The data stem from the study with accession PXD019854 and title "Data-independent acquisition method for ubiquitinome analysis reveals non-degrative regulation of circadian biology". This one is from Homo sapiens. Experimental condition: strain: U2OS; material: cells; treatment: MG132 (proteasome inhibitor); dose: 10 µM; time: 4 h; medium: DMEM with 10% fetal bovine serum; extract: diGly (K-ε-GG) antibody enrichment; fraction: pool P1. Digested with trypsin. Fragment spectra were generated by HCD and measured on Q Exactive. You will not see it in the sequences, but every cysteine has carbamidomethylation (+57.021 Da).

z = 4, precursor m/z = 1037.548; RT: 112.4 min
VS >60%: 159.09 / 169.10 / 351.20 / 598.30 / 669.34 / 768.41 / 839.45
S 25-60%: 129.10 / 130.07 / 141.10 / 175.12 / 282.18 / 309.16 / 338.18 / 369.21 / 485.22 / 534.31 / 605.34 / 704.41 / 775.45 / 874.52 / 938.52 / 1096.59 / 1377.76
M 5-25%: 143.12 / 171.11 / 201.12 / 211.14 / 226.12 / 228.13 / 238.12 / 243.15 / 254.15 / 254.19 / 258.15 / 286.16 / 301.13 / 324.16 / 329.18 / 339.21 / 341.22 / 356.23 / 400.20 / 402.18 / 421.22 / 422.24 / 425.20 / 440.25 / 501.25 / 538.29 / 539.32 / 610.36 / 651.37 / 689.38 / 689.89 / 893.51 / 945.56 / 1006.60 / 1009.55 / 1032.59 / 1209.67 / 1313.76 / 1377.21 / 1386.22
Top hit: LNKPPETLITTIDSSSSWWTNWVIPAISAVAVALM[Oxidation]YR, probability 90%
Formula: C191H296N46O55S | Calculated monoisotopic mass: 4146.1500 Da | From protein: Cytochrome b5 (CYB5A, P00167) | Species: Homo sapiens | Precursor neutral mass: 4146.163 Da | Order not shown by the fragments: L1-N2, P4-L8, T10-I24, P25-A26
Annotation:
int(PA): 169.10
y5: 669.34
y7: 839.45
y4: 598.30
y6: 768.41
Imm-W: 159.09
int(IPA): 282.18
y7-CH4SO: 775.45
y6-CH4SO: 704.41
y11 2+: 605.34
y8: 938.52
y4-CH4SO: 534.31
y3: 485.22
y13: 1377.76
y2: 338.18
int(PA-CO): 141.10
y10: 1096.59
int(PAIS): 369.21
y8-CH4SO: 874.52
y1: 175.12
int(PAISA): 440.25
int(AV-CO): 143.12
y13-CH4SO: 1313.76
int(NK): 243.15
int(AV): 171.11
b9: 1006.60
y9: 1009.55
int(PPETLI): 651.37
int(WTN): 402.18
y10-CH4SO: 1032.59
int(NWV): 400.20
y3-CH4SO: 421.22
int(PAISAV): 539.32
b8: 893.51
int(WV): 286.16
int(TNWV): 501.25
int(PPE): 324.16
int(NW): 301.13
int(SAV): 258.15
b3: 356.23
int(IS): 201.12
int(PPETL): 538.29
b3-NH3: 339.21
y13 2+ isotope: 689.89
int(SAVA): 329.18
b2: 228.13
int(AVAV): 341.22
y9-CH4SO: 945.56
y13 2+: 689.38
y11: 1209.67
int(IP): 211.14
b24-NH3 2+: 1377.21
int(PPET): 425.20